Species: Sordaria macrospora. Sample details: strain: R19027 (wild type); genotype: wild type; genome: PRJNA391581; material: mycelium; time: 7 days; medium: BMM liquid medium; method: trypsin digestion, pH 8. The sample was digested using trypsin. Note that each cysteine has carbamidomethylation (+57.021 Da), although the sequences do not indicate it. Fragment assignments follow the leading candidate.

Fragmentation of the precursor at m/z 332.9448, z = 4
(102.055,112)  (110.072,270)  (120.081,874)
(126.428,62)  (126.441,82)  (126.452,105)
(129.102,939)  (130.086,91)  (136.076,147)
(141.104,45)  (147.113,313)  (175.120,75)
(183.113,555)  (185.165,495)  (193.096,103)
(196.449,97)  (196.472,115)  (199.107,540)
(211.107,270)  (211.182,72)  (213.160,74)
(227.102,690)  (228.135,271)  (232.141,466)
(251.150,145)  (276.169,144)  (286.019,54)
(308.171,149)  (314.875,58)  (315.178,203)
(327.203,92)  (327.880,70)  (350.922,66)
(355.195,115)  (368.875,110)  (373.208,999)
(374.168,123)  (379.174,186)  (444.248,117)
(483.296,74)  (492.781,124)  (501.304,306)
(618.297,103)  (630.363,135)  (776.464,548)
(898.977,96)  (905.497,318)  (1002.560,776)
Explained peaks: 147.113 is y1; 373.208 is y3; 501.304 is y4; 776.464 is y6; 1002.560 is y8; 213.160 is b2; 327.203 is b3; 129.102 is y1-18; 130.086 is y1-17; 355.195 is y3-18; 483.296 is y4-18; 444.248 is y7-18^2; 492.781 is y8-18^2; 185.165 is a2; 199.107 is PE-28 internal; 227.102 is PE internal; 228.135 is LN internal; 276.169 is FK internal; 374.168 is PEF internal; 630.363 is PEFKK internal; 102.055 is imm. E; 120.081 is imm. F
Candidate sequences:
* VLNPEFKKPEK (almost certain)
Formula: C62H101N15O17
Precursor error: +0.1 ppm
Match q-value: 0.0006
Protein match: asparagine--tRNA ligase (SMACR_02218, A0A8S8ZUV0)
Protein positions: 407-417
Residues whose order the peaks leave open: V1-L2, P4-E5, F6-K7, P9-E10